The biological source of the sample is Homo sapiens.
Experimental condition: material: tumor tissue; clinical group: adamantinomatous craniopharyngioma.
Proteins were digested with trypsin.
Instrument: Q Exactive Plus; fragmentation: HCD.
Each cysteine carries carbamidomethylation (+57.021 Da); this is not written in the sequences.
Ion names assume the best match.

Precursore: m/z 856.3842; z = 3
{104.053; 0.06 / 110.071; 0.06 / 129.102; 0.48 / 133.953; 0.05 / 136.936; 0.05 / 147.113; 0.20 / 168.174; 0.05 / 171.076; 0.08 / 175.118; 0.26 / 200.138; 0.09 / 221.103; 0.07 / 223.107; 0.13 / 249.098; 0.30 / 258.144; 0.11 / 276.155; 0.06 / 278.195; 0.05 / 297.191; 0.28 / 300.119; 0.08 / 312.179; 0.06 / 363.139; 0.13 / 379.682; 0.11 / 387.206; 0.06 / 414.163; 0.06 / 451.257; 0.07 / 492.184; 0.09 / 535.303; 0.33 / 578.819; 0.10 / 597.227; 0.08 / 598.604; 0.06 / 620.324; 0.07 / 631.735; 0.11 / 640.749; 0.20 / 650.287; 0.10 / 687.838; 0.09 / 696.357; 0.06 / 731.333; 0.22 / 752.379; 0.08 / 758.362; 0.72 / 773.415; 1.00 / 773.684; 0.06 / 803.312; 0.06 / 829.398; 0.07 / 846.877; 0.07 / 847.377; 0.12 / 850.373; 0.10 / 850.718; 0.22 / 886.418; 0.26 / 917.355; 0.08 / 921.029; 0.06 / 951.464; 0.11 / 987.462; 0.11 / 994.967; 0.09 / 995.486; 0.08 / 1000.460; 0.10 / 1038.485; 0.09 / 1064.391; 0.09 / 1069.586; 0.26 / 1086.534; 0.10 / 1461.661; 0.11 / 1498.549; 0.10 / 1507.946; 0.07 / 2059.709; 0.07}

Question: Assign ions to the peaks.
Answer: 175.12 y(1) +R, 312.18 y(2) +H, 773.42 y(6), 387.21 y(6)^2+, 451.26 y(7)^2+ +K, 1069.59 y(9) +PA, 535.30 y(9)^2+, 578.82 y(10)^2+ +S, 752.38 y(13)^2+ +ESM, 951.46 y(16)^2+ +HNF, 994.97 y(17)^2+ +S, 1038.49 y(18)^2+ +S, 249.10 b(2) +(-17.03)-QH, 363.14 b(3) +N, 492.18 b(4) +E, 803.31 b(7) +SSH, 917.36 b(8) +N, 597.23 b(10)^2+ +FE, 640.75 b(11)^2+ +S, 1498.55 b(13) +MS, 631.74 b(11)-H2O^2+, 221.10 a(2), 850.37 parent-H2O^3+, 850.72 parent-NH3^3+, 200.14 internal AK, 297.19 internal PAK, 104.05 imm. M, 110.07 imm. H

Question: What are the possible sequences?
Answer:
1. (-17.03)-QHNESSHNFESMSPAKPVQHHR | 90%

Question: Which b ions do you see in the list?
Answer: b2, b3, b4, b7, b8, b10, b11 and b13.

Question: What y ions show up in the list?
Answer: y1, y2, y6, y7, y9, y10, y13, y16, y17 and y18.

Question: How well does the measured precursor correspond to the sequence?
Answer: m/z (calc) = 856.3913; error = -8.3 ppm.

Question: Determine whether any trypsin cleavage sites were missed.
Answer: Missed cleavages: none.